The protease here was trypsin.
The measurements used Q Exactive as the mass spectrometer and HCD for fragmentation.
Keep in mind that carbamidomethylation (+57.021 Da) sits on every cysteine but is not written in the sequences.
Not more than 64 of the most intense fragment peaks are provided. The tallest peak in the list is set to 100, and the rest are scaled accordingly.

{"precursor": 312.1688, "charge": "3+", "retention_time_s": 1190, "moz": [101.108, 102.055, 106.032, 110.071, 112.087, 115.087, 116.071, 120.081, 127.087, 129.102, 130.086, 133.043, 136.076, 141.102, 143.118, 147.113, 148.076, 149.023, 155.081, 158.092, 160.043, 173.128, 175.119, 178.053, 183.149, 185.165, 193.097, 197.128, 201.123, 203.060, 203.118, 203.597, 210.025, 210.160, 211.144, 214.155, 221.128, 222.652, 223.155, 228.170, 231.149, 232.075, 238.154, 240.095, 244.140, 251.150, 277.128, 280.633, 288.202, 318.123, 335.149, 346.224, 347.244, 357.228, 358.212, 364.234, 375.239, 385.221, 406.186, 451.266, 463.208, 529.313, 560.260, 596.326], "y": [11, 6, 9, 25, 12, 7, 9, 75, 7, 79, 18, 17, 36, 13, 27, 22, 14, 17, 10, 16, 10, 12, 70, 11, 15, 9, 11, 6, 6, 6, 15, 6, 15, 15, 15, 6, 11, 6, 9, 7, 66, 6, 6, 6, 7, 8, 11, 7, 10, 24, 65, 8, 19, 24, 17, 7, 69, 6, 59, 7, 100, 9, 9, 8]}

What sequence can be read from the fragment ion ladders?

Precursor m/z 312.1688, charge 3+, neutral mass 933.485 Da.

The y-ion series, read from the C-terminus, with a start of 19.018 (water plus a proton):
y1 175.119: +156.101 = R
y2 335.149: +160.030 = C(+57.02)
y3 406.186: +71.037 = A
y4 463.208: +57.022 = G
y5 560.260: +97.052 = P
Remaining mass between the last y ion and MH+: 374.23 = unidentified residues

Here is the b series, read from the N-terminus and starting from a proton (1.007):
b2 228.170: +227.163 = possibly K + V
b3 375.239: +147.069 = F
b5 529.313: +154.074 = possibly G + P
Whole peptide (MH+, less water) minus the last b ion: 387.17 = unidentified residues

Combined: <gap 227.163>FPGACR. These steps give only the mass of each gap.

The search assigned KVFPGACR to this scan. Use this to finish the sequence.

KV accounts for the 227.163 gap (calc. 227.163).
Calculated mass 933.485 Da; observed 933.485 Da.

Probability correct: 99%
Matched peaks:
463.208 y4
120.081 imm(F)
175.119 y1
375.239 b3
335.149 y2
406.186 y3
357.228 b3-H2O
318.123 y2-NH3
347.244 a3
358.212 b3-NH3
133.043 imm(C(cam))
158.092 y1-NH3
210.160 b2-H2O
211.144 b2-NH3
112.087 imm(R-NH3)
101.108 a1
155.081 internal PG
560.260 y5
529.313 b5
280.633 y5^2+
228.170 b2
127.087 internal PG-CO
232.075 internal AC
203.597 y3^2+